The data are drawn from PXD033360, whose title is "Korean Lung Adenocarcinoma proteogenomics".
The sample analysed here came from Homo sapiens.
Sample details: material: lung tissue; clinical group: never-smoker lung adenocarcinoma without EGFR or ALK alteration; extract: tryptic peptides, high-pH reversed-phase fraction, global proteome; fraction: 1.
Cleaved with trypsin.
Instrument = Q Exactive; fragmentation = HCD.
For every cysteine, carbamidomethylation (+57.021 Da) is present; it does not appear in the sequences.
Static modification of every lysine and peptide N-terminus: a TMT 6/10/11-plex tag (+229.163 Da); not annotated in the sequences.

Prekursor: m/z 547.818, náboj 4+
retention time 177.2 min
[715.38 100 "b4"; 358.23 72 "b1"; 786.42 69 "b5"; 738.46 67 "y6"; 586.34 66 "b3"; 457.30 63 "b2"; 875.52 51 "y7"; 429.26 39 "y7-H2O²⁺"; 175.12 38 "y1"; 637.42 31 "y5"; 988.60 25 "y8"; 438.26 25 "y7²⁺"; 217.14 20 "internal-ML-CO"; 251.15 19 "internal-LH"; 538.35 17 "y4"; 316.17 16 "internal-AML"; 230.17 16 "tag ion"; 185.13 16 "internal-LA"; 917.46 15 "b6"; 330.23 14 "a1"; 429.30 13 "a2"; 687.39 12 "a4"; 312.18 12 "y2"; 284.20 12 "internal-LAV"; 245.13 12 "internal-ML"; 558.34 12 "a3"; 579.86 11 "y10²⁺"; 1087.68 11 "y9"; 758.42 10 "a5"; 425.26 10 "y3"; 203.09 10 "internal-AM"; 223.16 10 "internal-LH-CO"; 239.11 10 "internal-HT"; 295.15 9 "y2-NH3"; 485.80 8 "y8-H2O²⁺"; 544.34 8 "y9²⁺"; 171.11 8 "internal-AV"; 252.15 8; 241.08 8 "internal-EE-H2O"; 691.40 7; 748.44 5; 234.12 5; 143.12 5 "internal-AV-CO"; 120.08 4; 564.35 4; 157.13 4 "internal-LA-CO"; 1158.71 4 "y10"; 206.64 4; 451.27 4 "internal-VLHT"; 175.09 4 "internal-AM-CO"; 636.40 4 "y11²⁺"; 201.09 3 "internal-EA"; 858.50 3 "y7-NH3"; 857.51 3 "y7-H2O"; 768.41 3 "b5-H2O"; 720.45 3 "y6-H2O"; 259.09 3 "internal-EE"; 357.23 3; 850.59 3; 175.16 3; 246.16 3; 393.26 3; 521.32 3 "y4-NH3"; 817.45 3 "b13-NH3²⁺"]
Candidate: QVEEAMLAVLHTVLLHR - near certain
Elemental formula: C95[13C]4H167N26[15N]O26S
Calculated monoisotopic mass: 2187.2401 Da
Explained intensity: 95%
Order not fixed by the main ion series: none